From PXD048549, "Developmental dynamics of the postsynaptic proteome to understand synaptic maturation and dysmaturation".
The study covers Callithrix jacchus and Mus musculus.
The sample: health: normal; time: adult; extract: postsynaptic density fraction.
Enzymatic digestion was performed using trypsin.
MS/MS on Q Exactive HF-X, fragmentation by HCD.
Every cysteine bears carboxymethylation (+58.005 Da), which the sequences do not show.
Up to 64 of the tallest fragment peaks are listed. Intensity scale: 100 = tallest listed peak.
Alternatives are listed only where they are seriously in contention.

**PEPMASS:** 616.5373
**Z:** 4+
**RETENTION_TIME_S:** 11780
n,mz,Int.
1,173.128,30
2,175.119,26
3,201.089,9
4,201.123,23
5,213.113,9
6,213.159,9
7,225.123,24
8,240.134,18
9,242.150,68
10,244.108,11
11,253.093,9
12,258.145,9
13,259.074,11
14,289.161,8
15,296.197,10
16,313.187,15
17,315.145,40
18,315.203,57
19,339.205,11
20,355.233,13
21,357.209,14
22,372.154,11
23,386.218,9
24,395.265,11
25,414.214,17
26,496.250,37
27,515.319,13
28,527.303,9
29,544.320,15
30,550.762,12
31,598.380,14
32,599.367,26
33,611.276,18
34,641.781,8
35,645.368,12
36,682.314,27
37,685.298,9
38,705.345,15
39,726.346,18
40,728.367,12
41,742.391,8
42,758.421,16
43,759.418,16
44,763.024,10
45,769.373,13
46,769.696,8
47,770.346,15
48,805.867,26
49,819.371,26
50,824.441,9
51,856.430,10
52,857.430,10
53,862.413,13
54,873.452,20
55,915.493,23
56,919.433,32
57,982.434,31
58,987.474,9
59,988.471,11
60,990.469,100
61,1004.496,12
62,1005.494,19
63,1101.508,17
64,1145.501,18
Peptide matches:
1. GTESLDHLAGLSHYYHADTGYR 0.99
Explained intensity: 28%; Bonds covered: 12 of 21; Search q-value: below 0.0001; Protein match: Protein piccolo (PCLO, F7GR19); Measured neutral mass: 2462.120 Da
Peak annotations: 175.119: y1 | 242.150: internal LAG | 355.233: internal LAGL | 496.250: y4 | 611.276: y5 | 641.781: y10²⁺ | 682.314: y6 | 685.298: y11²⁺ | 770.346: y13²⁺ | 805.867: y14²⁺ | 819.371: y7 | 862.413: y15²⁺ | 982.434: y8 | 1145.501: y9
Likely co-fragmented peptide: EKVPCILMNNTQQLR, charge 3, m/z 615.65; its peaks: 258.145: b2 | 357.209: b3 | 544.320: y4 | 645.368: y5 | 728.367: b6 | 873.452: y7 | 1004.496: y8